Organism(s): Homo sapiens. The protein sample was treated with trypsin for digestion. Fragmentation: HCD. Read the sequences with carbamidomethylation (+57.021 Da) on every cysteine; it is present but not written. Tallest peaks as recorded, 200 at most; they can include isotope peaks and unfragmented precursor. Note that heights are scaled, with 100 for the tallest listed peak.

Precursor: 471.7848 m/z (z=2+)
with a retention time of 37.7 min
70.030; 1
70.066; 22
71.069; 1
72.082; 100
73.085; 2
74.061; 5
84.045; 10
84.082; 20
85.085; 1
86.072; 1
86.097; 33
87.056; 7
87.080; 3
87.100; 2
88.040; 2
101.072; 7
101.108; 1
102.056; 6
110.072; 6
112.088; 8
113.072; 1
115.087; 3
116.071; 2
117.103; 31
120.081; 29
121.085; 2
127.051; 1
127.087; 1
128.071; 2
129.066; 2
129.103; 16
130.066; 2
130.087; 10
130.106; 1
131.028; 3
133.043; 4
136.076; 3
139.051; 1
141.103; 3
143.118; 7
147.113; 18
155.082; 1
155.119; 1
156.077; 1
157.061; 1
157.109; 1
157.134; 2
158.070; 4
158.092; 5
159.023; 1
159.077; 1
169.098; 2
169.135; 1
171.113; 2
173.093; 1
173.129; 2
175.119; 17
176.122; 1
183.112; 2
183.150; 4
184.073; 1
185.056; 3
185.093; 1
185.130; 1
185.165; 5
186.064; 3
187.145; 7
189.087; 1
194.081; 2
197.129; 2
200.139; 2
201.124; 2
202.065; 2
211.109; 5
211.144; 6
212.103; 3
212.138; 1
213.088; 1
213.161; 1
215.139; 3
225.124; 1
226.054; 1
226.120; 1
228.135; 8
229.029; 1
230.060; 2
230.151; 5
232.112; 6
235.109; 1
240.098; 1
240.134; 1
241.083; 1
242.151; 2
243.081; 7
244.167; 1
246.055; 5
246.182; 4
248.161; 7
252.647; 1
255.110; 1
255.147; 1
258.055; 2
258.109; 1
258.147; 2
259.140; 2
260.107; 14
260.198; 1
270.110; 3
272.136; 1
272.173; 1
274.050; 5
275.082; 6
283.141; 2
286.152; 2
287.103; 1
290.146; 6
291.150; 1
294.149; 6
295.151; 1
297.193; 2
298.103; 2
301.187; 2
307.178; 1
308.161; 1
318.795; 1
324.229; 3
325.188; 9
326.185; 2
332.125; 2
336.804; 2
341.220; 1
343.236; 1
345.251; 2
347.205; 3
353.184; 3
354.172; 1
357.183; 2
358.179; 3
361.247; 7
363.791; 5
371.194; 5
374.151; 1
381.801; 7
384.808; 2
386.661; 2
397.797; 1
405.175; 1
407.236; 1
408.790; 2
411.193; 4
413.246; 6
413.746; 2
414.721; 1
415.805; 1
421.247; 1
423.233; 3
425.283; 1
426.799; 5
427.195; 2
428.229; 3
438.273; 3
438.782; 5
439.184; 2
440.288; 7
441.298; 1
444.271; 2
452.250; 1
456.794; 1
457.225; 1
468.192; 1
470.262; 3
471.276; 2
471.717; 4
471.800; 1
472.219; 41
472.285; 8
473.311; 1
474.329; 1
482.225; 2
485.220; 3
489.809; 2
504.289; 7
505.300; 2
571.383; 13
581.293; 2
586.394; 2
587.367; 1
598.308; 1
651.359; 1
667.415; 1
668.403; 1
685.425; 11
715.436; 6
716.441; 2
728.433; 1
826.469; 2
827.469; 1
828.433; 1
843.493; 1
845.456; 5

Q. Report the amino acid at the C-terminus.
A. Lysine, written K.

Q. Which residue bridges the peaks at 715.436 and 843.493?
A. The spacing of 128.057 matches glutamine (Q), whose residue mass is 128.059.

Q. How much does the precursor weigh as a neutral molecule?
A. 941.555 Da, i.e. (m/z − 1.00728) × 2.

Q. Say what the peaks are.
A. y1 at 147.113 | y2 at 246.182 | y3 at 345.251 | y5 at 586.394 | y6 at 715.436 | y7 at 843.493 | b2 at 228.135 | y1-H2O at 129.103 | y1-NH3 at 130.087 | y7-NH3 at 826.469 | y7-H2O^2+ at 413.246 | b2-NH3 at 211.109 | b4-H2O at 452.250 | b5-NH3 at 581.293 | a2 at 200.139 | int. IQV at 341.220 | int. QEI-H2O at 353.184 | int. QEI at 371.194 | int. IQVV at 440.288 | int. EIQV at 470.262 | Imm-V at 72.082 | Imm-E-H2O at 84.045 | Imm-K-NH3 at 84.082 | Imm-L/I at 86.097 | Imm-Q at 101.072 | Imm-K at 101.108 | Imm-E at 102.056 | Imm-V isotope at 73.085 | Imm-K-NH3 isotope at 85.085 | Imm-L/I isotope at 87.100 | y1-H2O isotope at 130.106 | y7-H2O^2+ isotope at 413.746 | y6 isotope at 716.441 | y7-NH3 isotope at 827.469

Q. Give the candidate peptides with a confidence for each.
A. VQEIQVVK
Probability: 99%
Close rivals: -
Likely also present: VCNPIITK, charge 2, m/z 472.77; its peaks: y2 at 248.161 | b2 at 260.107 | y3 at 361.247 | b3 at 374.151 | y4 at 474.329 | y5 at 571.383 | y6 at 685.425 | y7 at 845.456